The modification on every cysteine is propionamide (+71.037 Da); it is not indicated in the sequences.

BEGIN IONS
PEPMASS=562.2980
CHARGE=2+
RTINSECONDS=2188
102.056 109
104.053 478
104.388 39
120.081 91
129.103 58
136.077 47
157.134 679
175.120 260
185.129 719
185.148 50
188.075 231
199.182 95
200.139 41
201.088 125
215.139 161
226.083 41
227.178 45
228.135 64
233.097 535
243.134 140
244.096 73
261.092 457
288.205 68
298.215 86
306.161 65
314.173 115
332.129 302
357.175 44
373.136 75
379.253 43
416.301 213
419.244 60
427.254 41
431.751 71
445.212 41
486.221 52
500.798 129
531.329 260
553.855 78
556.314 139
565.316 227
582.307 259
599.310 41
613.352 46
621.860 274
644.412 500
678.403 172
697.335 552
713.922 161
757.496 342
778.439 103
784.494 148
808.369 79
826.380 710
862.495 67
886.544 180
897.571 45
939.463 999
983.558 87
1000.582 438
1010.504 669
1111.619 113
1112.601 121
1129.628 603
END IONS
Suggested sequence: IALEDYLMR
Posterior probability: 0.99
Bond coverage: 8 of 8; Precursor neutral mass: 1122.581 Da; Stretches of unproven order: none
Annotation: 175.12 [y1]; 306.16 [y2]; 419.24 [y3]; 582.31 [y4]; 697.34 [y5]; 826.38 [y6]; 939.46 [y7]; 1010.50 [y8]; 185.13 [b2]; 298.22 [b3]; 427.25 [b4]; 808.37 [y6-H2O]; 157.13 [a2]; 215.14 [internal-LE-CO]; 243.13 [internal-LE]; 314.17 [internal-ALE]; 102.06 [imm(E)]; 104.05 [imm(M)]; 136.08 [imm(Y)]

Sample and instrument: Sample: Desulfofundulus sp. TPOSR. The sample: strain: TPOSR (DSM 110707); genome: GCF_011393055.1; material: cells; treatment: lactate (20 mM) as electron donor; time: mid-exponential phase. Digested with trypsin. Fragmentation: HCD; instrument: Orbitrap Exploris 480.